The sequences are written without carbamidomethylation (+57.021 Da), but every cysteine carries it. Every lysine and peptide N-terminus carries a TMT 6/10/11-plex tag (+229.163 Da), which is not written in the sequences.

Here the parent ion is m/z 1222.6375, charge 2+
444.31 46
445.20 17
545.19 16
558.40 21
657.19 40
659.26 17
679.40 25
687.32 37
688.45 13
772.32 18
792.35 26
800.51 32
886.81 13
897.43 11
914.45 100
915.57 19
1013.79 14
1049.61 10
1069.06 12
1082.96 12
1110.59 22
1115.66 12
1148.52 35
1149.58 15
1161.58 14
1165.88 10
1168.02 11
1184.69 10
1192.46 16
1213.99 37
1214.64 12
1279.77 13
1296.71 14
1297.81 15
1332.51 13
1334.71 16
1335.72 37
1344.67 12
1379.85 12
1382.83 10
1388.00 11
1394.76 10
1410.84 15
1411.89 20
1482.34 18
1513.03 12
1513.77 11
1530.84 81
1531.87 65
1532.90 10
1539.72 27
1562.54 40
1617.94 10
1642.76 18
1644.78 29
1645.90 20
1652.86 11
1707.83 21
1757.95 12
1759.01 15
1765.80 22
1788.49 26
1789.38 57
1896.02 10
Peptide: VDNELNPVWNEILEFDLR
P(correct): 0.99
Mods: only the fixed ones; Elemental formula: C108[13C]4H171N26[15N]O34; Calculated monoisotopic mass: 2443.2586 Da; Mass error: +0.7 ppm; Matched intensity: 58%; Source protein: Myoferlin (MYOF, Q9NZM1); Protein positions: 38-55; Taxon: Homo sapiens; Measured neutral mass: 2443.260 Da; Order not fixed by the main ion series: V1-D2, P7-V8, E14-R18
Matched peaks:
444.31 46 b2
445.20 17 b2 13C
545.19 16 n/a
558.40 21 b3
657.19 40 n/a
659.26 17 n/a
679.40 25 y5
687.32 37 b4
688.45 13 b4 13C
772.32 18 a5
792.35 26 y6
800.51 32 b5
886.81 13 n/a
897.43 11 b6-NH3
914.45 100 b6
915.57 19 b6 13C
1013.79 14 n/a
1049.61 10 y17-H2O^2
1069.06 12 n/a
1082.96 12 n/a
1110.59 22 b8
1115.66 12 n/a
1148.52 35 y9
1149.58 15 y9 13C
1161.58 14 n/a
1165.88 10 n/a
1168.02 11 n/a
1184.69 10 n/a
1192.46 16 n/a
1213.99 37 p-H2O^2
1214.64 12 n/a
1279.77 13 n/a
1296.71 14 b9
1297.81 15 n/a
1332.51 13 n/a
1334.71 16 y10
1335.72 37 n/a
1344.67 12 n/a
1379.85 12 n/a
1382.83 10 n/a
1388.00 11 n/a
1394.76 10 n/a
1410.84 15 b10
1411.89 20 n/a
1482.34 18 n/a
1513.03 12 n/a
1513.77 11 y12-NH3
1530.84 81 y12
1531.87 65 y12 13C
1532.90 10 n/a
1539.72 27 b11
1562.54 40 n/a
1617.94 10 n/a
1642.76 18 n/a
1644.78 29 y13
1645.90 20 y13 13C
1652.86 11 b12
1707.83 21 n/a
1757.95 12 y14
1759.01 15 y14 13C
1765.80 22 b13
1788.49 26 n/a
1789.38 57 n/a
1896.02 10 n/a

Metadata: The origin of the sample is Homo sapiens. Proteins were cut into peptides with trypsin. Spectra were acquired by CID fragmentation; the instrument was Orbitrap Fusion. The fragment scans are low resolution (about ±0.5 m/z).